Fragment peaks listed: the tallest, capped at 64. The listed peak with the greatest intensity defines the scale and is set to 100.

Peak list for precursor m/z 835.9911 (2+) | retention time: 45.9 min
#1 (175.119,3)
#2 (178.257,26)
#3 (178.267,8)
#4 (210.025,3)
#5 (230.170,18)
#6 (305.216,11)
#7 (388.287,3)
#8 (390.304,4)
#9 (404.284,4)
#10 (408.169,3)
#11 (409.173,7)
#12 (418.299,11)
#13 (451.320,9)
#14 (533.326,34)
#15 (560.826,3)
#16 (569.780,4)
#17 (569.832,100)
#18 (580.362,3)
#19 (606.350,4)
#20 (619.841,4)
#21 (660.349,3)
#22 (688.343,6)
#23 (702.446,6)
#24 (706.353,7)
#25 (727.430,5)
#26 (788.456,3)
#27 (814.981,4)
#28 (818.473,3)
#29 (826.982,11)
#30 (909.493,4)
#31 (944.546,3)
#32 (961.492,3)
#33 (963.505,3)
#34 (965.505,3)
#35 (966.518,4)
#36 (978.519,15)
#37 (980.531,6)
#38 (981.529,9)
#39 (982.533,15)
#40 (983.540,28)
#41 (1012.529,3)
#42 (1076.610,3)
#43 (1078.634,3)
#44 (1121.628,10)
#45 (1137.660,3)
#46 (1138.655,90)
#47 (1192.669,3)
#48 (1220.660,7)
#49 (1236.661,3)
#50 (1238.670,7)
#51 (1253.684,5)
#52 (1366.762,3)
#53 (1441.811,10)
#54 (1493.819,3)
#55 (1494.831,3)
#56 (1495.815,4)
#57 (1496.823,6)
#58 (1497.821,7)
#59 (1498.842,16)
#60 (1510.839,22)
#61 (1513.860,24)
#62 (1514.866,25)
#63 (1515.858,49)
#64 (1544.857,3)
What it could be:
1) [TMTpro]-LDPTGRFEK[TMTpro]	99%
Monoisotopic mass: 1669.9649 Da; Precursor mass error: +1.7 ppm; Matched intensity: 45%; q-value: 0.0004; Source protein: 2,4-dienoyl-CoA reductase [(3E)-enoyl-CoA-producing], mitochondrial (Decr1, Q9CQ62); Neutral mass: 1669.968 Da; Residues the ladder does not order: P3-R6
Matched peaks: 305.216 is tag ion, 390.304 is a_1, 418.299 is b_1, 451.320 is y_1, 533.326 is b_2, 560.826 is y_7-H2O 2+, 569.832 is y_7 2+, 580.362 is y_2, 688.343 is int PTGRFE, 727.430 is y_3, 826.982 is prec-H2O 2+, 944.546 is b_6, 1121.628 is y_7-NH3, 1138.655 is y_7, 1192.669 is a_8, 1220.660 is b_8, 1236.661 is y_8-NH3, 1253.684 is y_8

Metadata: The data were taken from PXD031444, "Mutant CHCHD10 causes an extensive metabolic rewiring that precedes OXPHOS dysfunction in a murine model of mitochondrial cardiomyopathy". Organism of origin: Mus musculus. Recorded for this sample: material: heart. The proteins had been digested by trypsin. Precursors were fragmented using HCD; instrument: Orbitrap Fusion Lumos.